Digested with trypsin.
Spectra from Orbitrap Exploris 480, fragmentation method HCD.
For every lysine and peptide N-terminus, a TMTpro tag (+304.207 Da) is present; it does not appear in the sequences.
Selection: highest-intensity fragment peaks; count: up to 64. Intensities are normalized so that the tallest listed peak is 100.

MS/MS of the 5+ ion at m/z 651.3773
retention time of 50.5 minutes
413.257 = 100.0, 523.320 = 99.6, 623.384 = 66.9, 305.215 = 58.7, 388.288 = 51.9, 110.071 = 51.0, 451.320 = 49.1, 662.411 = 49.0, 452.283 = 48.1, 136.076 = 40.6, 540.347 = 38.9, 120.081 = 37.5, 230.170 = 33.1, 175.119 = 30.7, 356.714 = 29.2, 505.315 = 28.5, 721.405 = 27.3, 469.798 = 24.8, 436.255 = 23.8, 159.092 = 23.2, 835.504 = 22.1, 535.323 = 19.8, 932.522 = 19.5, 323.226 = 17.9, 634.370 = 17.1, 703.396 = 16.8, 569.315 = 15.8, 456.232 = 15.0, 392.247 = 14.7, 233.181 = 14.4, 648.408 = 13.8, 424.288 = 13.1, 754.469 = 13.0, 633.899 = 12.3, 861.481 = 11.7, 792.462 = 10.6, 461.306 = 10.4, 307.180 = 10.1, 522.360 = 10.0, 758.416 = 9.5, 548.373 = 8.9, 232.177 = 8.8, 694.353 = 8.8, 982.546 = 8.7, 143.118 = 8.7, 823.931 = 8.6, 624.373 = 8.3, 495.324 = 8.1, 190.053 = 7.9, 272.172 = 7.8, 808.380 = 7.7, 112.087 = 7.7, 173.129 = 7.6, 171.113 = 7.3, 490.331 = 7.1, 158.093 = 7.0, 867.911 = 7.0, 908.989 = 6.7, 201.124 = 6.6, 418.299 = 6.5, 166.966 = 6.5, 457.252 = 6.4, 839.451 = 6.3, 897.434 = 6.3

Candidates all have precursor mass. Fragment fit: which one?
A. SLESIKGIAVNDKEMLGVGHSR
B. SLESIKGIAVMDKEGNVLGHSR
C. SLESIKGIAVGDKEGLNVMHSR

Choose B, SLESIKGIAVMDKEGNVLGHSR. Series b and y, matched ions: 10 for A, 13 for B and 9 for C.

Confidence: 99%
Explained peaks:
305.215	tag ion
110.071	imm. H
662.411	b7^2
175.119	y1
721.405	b4
634.370	b3
703.396	b4-H2O
569.315	y5
456.232	y4
392.247	b1
754.469	b9^2
633.899	b6^2
758.416	y11^2
823.931	y12^2
112.087	imm. R-NH3
158.093	y1-NH3
908.989	y14^2
839.451	y8